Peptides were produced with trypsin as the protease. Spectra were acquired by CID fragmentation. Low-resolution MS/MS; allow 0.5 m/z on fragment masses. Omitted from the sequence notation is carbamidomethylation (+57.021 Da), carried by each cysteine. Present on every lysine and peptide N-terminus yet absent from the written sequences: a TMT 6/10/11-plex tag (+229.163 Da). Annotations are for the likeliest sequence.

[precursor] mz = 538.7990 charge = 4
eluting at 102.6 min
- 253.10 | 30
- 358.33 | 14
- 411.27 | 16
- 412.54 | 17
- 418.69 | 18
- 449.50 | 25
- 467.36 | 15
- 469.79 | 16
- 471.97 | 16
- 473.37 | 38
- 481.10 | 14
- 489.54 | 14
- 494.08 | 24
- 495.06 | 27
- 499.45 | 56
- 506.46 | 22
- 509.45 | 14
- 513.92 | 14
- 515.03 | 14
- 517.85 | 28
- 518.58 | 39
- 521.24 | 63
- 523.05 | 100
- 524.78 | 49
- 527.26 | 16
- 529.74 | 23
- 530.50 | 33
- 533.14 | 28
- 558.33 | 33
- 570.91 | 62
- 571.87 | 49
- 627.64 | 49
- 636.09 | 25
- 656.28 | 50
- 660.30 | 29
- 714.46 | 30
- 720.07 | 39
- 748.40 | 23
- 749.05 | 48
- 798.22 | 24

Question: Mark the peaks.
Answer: 411.27 y(3)+ +VHR; 558.33 y(4)+ +M[Oxidation]; 714.46 y(6)+ +GV; 449.50 b(3)++ +FYK; 513.92 b(4)++ +E; 570.91 b(5)++ +N; 627.64 b(6)++ +L; 656.28 b(7)++ +G; 720.07 b(8)++ +Q; 748.40 b(9)++ +G; 660.30 b(13)+++; 798.22 b(10)++ or y(12)-H2O++

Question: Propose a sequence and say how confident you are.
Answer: FYKENLGQGVM[Oxidation]VHR
Estimated confidence: 99%

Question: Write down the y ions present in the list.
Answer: y3, y4 and y6.

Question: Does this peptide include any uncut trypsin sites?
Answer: The number of missed sites is 1: after K3.